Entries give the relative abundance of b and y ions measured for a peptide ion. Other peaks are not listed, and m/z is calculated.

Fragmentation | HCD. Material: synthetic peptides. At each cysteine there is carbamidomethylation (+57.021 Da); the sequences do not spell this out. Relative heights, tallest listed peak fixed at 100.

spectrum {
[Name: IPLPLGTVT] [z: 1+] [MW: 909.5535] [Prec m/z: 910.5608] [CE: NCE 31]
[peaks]
211.144 39.0 = b_2 | 219.134 3.0 = y_2 | 324.228 15.0 = b_3 | 377.203 4.0 = y_4
421.281 20.0 = b_4 | 490.287 2.0 = y_5 | 534.365 11.0 = b_5 | 587.340 100.0 = y_6
591.386 6.0 = b_6 | 692.434 7.0 = b_7 | 700.424 9.0 = y_7 | 791.503 10.0 = b_8
797.477 11.0 = y_8
}

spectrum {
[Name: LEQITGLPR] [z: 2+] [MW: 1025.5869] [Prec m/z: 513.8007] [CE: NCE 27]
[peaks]
175.119 2.0 = y_1 | 243.134 44.0 = b_2 | 272.172 36.0 = y_2 | 328.708 1.0 = y_6++
371.193 54.0 = b_3 | 385.256 6.0 = y_3 | 392.737 13.0 = y_7++ | 442.277 46.0 = y_4
457.259 3.0 = y_8++ | 484.277 7.0 = b_4 | 543.325 100.0 = y_5 | 585.324 3.0 = b_5
642.346 2.0 = b_6 | 656.409 57.0 = y_6 | 755.430 1.0 = b_7 | 784.468 65.0 = y_7
913.510 9.0 = y_8
}

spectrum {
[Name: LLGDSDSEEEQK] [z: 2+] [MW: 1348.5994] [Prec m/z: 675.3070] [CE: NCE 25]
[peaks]
147.113 3.0 = y_1 | 227.175 43.0 = b_2 | 275.171 4.0 = y_2 | 284.197 6.0 = b_3
399.224 8.0 = b_4 | 404.214 3.0 = y_3 | 486.256 2.0 = b_5 | 533.257 4.0 = y_4
562.223 5.0 = y_10++ | 601.283 3.0 = b_6 | 618.765 24.0 = y_11++ | 662.299 3.0 = y_5
749.331 8.0 = y_6 | 817.357 1.0 = b_8 | 864.358 8.0 = y_7 | 946.400 1.0 = b_9
951.390 16.0 = y_8 | 1066.417 8.0 = y_9 | 1075.443 2.0 = b_10 | 1123.439 100.0 = y_10
1203.501 1.0 = b_11 | 1236.523 6.0 = y_11
}

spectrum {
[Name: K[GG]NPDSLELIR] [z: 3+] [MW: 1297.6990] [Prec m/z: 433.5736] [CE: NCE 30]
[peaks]
175.119 42.0 = y_1 | 285.138 1.0 = b_4++ | 288.203 21.0 = y_2 | 322.211 2.0 = y_5++
328.654 2.0 = b_5++ | 357.188 20.0 = b_2 | 401.287 52.0 = y_3 | 530.330 100.0 = y_4
569.268 6.0 = b_4 | 643.414 17.0 = y_5 | 656.300 27.0 = b_5 | 730.446 35.0 = y_6
769.384 6.0 = b_6 | 845.473 10.0 = y_7 | 942.525 2.0 = y_8
}

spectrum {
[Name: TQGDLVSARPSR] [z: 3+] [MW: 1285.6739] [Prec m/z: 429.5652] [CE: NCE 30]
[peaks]
175.119 4.0 = y_1 | 230.114 9.0 = b_2 | 293.675 2.0 = y_5++ | 337.191 12.0 = y_6++
359.204 6.0 = y_3 | 386.725 12.0 = y_7++ | 443.267 42.0 = y_8++ | 500.780 10.0 = y_9++
515.305 4.0 = y_4 | 529.291 100.0 = y_10++ | 593.320 12.0 = y_11++ | 673.374 2.0 = y_6
}

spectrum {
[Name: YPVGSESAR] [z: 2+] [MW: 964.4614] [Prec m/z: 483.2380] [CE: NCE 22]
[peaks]
261.123 19.0 = b_2 | 333.188 2.0 = y_3 | 353.180 7.0 = y_7++ | 360.192 11.0 = b_3
401.706 100.0 = y_8++ | 417.213 3.0 = b_4 | 462.231 2.0 = y_4 | 549.263 5.0 = y_5
606.284 39.0 = y_6 | 705.353 35.0 = y_7 | 802.405 9.0 = y_8
}

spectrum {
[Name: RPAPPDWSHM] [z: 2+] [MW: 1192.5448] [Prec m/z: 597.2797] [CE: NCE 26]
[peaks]
150.058 3.0 = y_1 | 254.161 9.0 = b_2 | 287.117 53.0 = y_2 | 325.198 10.0 = b_3
374.149 20.0 = y_3 | 454.225 3.0 = b_8++ | 522.754 100.0 = b_9++ | 560.229 35.0 = y_4
634.331 58.0 = b_6 | 820.410 24.0 = b_7 | 869.361 16.0 = y_7 | 907.442 87.0 = b_8
940.398 6.0 = y_8 | 1037.451 12.0 = y_9 | 1044.501 6.0 = b_9
}

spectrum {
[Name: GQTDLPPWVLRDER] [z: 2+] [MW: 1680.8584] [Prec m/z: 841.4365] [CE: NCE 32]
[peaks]
175.119 19.0 = y_1 | 186.087 10.0 = b_2 | 287.135 4.0 = b_3 | 304.162 100.0 = y_2
402.162 8.0 = b_4 | 419.188 3.0 = y_3 | 515.246 5.0 = b_5 | 535.791 1.0 = y_8++
584.317 42.0 = y_9++ | 632.346 1.0 = b_11++ | 640.859 91.0 = y_10++ | 748.896 4.0 = y_12++
994.499 2.0 = b_9 | 1070.574 6.0 = y_8 | 1107.583 6.0 = b_10 | 1167.627 13.0 = y_9
1263.684 3.0 = b_11 | 1378.711 41.0 = b_12 | 1507.754 4.0 = b_13
}